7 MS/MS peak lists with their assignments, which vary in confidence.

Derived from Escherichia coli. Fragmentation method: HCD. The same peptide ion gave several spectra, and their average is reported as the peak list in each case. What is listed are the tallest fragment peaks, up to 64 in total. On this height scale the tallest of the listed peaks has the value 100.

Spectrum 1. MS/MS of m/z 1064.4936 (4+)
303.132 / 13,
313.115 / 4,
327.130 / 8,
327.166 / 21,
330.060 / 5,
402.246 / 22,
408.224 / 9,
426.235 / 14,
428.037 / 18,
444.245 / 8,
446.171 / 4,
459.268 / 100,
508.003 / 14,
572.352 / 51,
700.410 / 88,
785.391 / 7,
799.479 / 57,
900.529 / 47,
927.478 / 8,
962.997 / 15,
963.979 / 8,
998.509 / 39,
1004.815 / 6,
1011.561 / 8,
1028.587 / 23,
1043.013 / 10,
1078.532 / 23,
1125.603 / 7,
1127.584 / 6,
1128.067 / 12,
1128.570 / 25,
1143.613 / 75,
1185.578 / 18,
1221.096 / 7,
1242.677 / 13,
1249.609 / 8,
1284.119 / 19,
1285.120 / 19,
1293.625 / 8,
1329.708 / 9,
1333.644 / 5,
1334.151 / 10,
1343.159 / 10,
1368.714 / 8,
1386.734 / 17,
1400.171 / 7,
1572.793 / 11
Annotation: 402.246 y3, 446.171 internal C[Carbamidomethyl]AVD, 459.268 y4, 572.352 y5, 700.410 y6, 799.479 y7, 900.529 y8, 1011.561 y9-NH3, 1028.587 y9, 1125.603 y10-H2O, 1143.613 y10, 1242.677 y11, 1329.708 y12, 1368.714 y13-H2O, 1386.734 y13, 1572.793 y15
Likeliest peptide: E[Glu->pyro-Glu]TT[Phospho]PTTVNGGT[Phospho]VHFKGEVVNAAC[Carbamidomethyl]AVDAGSVDQTVQLGQVR (20%) / E[Glu->pyro-Glu]TT[Phospho]PTT[Phospho]VNGGTVHFKGEVVNAAC[Carbamidomethyl]AVDAGSVDQTVQLGQVR (15%) / E[Glu->pyro-Glu]TT[Phospho]PT[Phospho]TVNGGTVHFKGEVVNAAC[Carbamidomethyl]AVDAGSVDQTVQLGQVR (15%) / E[Glu->pyro-Glu]T[Phospho]T[Phospho]PTTVNGGTVHFKGEVVNAAC[Carbamidomethyl]AVDAGSVDQTVQLGQVR (15%) / something else (35%)
The site of the modification is ambiguous.

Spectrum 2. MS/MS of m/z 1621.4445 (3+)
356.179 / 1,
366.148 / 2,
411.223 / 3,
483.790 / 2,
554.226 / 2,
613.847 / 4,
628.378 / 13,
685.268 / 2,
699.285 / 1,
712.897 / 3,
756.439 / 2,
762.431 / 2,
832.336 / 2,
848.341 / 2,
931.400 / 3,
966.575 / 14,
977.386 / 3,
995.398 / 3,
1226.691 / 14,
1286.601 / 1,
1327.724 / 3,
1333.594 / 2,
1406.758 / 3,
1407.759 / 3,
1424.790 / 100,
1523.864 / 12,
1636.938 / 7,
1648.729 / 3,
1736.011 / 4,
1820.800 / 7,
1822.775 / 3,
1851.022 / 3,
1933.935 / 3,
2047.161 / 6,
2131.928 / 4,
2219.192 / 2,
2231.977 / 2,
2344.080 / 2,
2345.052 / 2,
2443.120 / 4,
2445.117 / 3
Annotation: 366.148 b3, 411.223 internal PVDV, 483.790 y9(2+), 613.847 y11(2+), 628.378 y6, 685.268 b6, 712.897 y13(2+), 756.439 y7, 762.431 y14(2+), 832.336 b7, 931.400 b8-CH4SO, 966.575 y9, 977.386 b8-H2O, 995.398 b8, 1226.691 y11, 1327.724 y12, 1407.759 y13-NH3, 1424.790 y13, 1523.864 y14, 1636.938 y15, 1736.011 y16, 1851.022 y17, 2047.161 y19, 2219.192 y21
Likeliest peptide: FMSTAM[Oxidation]FYPC[Carbamidomethyl]NYGYIN[Deamidated]HTLSLDGDPVDVLVPTPYPLQPGSVIR (30%) / FMSTAM[Oxidation]FYPC[Carbamidomethyl]N[Deamidated]YGYINHTLSLDGDPVDVLVPTPYPLQPGSVIR (30%) / FM[Oxidation]STAMFYPC[Carbamidomethyl]N[Deamidated]YGYINHTLSLDGDPVDVLVPTPYPLQPGSVIR (25%)
The site of the modification is ambiguous.
Protein's organism: Escherichia coli

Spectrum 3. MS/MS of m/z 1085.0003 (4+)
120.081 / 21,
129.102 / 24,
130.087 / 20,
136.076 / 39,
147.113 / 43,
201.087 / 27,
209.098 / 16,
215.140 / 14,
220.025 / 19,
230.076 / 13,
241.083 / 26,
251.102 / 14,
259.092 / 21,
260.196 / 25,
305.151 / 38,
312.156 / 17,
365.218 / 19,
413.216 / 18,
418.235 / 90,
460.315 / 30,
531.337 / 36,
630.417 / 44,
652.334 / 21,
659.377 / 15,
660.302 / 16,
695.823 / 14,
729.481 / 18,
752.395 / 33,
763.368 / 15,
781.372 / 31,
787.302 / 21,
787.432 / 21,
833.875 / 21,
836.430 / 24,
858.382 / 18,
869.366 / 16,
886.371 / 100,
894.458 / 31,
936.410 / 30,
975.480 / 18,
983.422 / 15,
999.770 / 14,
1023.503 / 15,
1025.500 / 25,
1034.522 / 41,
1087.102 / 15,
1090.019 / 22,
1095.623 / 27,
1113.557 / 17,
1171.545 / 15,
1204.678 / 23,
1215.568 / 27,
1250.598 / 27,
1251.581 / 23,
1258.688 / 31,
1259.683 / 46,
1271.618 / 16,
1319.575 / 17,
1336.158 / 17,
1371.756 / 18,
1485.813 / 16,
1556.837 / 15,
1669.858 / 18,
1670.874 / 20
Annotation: 120.081 imm F, 129.102 y1-H2O, 130.087 y1-NH3, 136.076 imm Y, 147.113 y1, 201.087 internal AE, 230.076 internal ND, 241.083 internal EE-H2O, 251.102 internal SY, 259.092 internal EE, 260.196 y2, 365.218 internal PPGL, 460.315 y4, 531.337 y5, 630.417 y6, 660.302 b13-H2O(2+), 695.823 b14-H2O(2+), 729.481 y7, 781.372 y20(3+), 787.302 b7, 833.875 b16(2+), 836.430 y15(2+), 858.382 a8, 869.366 b8-NH3, 886.371 b8, 975.480 y17(2+), 983.422 b9, 1090.019 y19(2+), 1095.623 y10, 1171.545 y20(2+), 1250.598 b12, 1251.581 b12 13C, 1258.688 y11, 1259.683 y11 13C, 1319.575 b13-H2O, 1336.158 y23(2+), 1371.756 y12, 1485.813 y13, 1556.837 y14
Likeliest peptide: FDGNTDHVPPGLSAEELESYNDYDN[Deamidated]ANLYNDHVVASLIK (80%) / FDGNTDHVPPGLSAEELESYN[Deamidated]DYDNANLYNDHVVASLIK (10%) / FDGNTDHVPPGLSAEELESYNDYDNAN[Deamidated]LYNDHVVASLIK (5%)
The site of the modification is ambiguous.

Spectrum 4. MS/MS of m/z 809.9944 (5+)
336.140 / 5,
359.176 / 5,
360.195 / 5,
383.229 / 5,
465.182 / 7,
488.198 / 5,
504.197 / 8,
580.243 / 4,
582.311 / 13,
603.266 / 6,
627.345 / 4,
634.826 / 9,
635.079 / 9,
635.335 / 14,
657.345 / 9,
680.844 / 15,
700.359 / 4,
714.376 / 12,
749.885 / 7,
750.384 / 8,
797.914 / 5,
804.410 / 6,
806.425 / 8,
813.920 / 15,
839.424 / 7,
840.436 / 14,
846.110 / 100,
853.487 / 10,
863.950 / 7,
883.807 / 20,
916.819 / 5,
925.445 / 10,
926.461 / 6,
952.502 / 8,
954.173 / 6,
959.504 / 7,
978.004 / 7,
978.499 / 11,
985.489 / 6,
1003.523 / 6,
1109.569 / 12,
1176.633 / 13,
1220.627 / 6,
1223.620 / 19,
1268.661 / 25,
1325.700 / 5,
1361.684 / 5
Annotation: 336.140 b3, 465.182 b4, 582.311 y4, 749.885 y12(2+), 750.384 y12(2+) 13C, 806.425 prec-H2O(5+), 925.445 y7, 926.461 y7 13C, 1003.523 y27(3+), 1109.569 y9, 1220.627 y22(2+), 1325.700 y24(2+), 1361.684 y11
Likeliest peptide: GFMEVETPM[Oxidation]MQVIPGGAAARPFITHHN[Deamidated]ALDLDMYLR (40%) / GFMEVETPMM[Oxidation]QVIPGGAAARPFITHHN[Deamidated]ALDLDMYLR (40%) / something else (20%)
The site of the modification is ambiguous.
Protein's organism: Escherichia coli

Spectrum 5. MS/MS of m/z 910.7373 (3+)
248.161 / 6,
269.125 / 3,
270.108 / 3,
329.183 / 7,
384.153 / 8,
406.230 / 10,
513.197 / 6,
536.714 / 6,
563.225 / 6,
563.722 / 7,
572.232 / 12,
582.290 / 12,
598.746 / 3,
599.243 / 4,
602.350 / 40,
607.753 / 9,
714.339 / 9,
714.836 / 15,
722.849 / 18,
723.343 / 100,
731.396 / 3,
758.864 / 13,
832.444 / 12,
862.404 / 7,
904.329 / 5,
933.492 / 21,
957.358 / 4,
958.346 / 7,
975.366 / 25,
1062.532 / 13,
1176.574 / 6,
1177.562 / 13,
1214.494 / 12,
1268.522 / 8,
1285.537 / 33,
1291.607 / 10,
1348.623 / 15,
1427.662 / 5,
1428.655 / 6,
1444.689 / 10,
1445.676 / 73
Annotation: 248.161 y2, 269.125 internal PGN, 384.153 internal PGNN[Deamidated], 406.230 y4, 513.197 b5-H2O, 536.714 b11(2+), 563.225 b12-H2O(2+), 563.722 b12-NH3(2+), 572.232 b12(2+), 598.746 b13-H2O(2+), 599.243 b13-NH3(2+), 602.350 y6, 607.753 b13(2+), 714.836 y14-NH3(2+), 723.343 y14(2+), 731.396 y7, 758.864 y15(2+), 832.444 y8, 904.329 b9, 933.492 y9, 957.358 b10-H2O, 958.346 b10-NH3, 975.366 b10, 1062.532 y10, 1177.562 y11, 1214.494 b13, 1285.537 b14, 1291.607 y12, 1348.623 y13, 1427.662 y14-H2O, 1428.655 y14-NH3, 1445.676 y14
Likeliest peptide: GDDN[Deamidated]KNSGDAPAAAPGNN[Deamidated]ETTEPVGTTK (30%) / GDDNKN[Deamidated]SGDAPAAAPGNN[Deamidated]ETTEPVGTTK (25%) / GDDN[Deamidated]KNSGDAPAAAPGN[Deamidated]NETTEPVGTTK (20%) / GDDNKN[Deamidated]SGDAPAAAPGN[Deamidated]NETTEPVGTTK (20%)
The site of the modification is ambiguous.
Protein's organism: Escherichia coli

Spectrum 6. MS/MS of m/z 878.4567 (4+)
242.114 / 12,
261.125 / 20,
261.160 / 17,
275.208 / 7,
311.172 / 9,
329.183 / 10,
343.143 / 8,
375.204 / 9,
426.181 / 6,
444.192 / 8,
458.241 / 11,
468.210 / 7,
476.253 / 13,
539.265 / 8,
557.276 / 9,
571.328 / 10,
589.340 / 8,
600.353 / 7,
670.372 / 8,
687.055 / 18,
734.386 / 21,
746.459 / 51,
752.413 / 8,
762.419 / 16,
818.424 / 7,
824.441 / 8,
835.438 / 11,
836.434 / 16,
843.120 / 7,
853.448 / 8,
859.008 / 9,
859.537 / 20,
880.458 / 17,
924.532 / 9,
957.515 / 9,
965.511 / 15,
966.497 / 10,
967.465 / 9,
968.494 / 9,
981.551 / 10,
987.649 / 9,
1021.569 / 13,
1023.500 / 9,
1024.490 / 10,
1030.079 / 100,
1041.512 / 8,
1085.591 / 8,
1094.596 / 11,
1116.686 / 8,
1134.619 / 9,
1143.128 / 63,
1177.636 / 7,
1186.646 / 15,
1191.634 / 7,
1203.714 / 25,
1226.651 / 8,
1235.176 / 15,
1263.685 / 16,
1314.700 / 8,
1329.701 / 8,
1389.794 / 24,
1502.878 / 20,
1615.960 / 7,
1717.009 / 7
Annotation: 242.114 internal GPS, 261.160 b2, 275.208 y2, 311.172 internal LNT-H2O, 329.183 internal LNT, 375.204 b3, 458.241 b4-H2O, 476.253 b4, 571.328 b5-H2O, 589.340 b5, 600.353 internal PLNFK, 734.386 b6-H2O, 746.459 y6, 835.438 b7-H2O, 836.434 b7-NH3, 843.120 y22(3+), 853.448 b7, 859.008 y14(2+), 859.537 y7, 924.532 y15(2+), 967.465 b8-NH3, 987.649 y8, 1021.569 y17-H2O(2+), 1023.500 b9-H2O, 1024.490 b9-NH3, 1041.512 b9, 1116.686 y9, 1134.619 y19-H2O(2+), 1203.714 y10, 1226.651 y21-H2O(2+), 1329.701 y23(2+), 1389.794 y11, 1502.878 y12, 1615.960 y13, 1717.009 y14
Likeliest peptide: FLNTLYTMGPSPEPN[Deamidated]MTILWSEKLPLNFKK (98%)
Modified residues: deamidation on N15
Theoretical neutral mass: 3509.7979 Da
Backbone bonds with an ion: 18 of 29
Protein's organism: Escherichia coli

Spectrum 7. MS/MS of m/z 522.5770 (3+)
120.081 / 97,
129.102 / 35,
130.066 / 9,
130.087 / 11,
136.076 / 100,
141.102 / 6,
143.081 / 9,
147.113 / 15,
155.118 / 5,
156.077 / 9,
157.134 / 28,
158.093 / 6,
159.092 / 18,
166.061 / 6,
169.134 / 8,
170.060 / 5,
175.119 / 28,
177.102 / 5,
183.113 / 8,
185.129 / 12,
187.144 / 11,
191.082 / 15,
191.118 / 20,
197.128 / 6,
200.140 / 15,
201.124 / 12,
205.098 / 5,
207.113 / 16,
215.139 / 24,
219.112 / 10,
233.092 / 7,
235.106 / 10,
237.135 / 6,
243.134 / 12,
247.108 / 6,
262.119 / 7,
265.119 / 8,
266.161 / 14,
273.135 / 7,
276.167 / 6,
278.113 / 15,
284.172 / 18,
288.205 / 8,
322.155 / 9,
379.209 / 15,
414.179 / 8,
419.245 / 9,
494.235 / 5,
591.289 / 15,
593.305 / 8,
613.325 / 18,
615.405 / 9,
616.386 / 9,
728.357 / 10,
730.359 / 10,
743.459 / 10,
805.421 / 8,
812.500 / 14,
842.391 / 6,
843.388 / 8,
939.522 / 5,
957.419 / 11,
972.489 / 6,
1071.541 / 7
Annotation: 120.081 imm F, 136.076 imm Y, 158.093 y1-NH3, 175.119 y1, 191.118 a2, 219.112 b2, 288.205 y2, 419.245 y3, 591.289 b5-H2O, 613.325 y5, 728.357 y6, 842.391 y7, 957.419 y8
Likeliest peptide: FAYNIN[Deamidated]NN[Deamidated]GHMLR (55%) / FAYNINN[Deamidated]N[Deamidated]GHMLR (35%) / FAYN[Deamidated]INNN[Deamidated]GHMLR (10%)
The site of the modification is ambiguous.
Protein's organism: Escherichia coli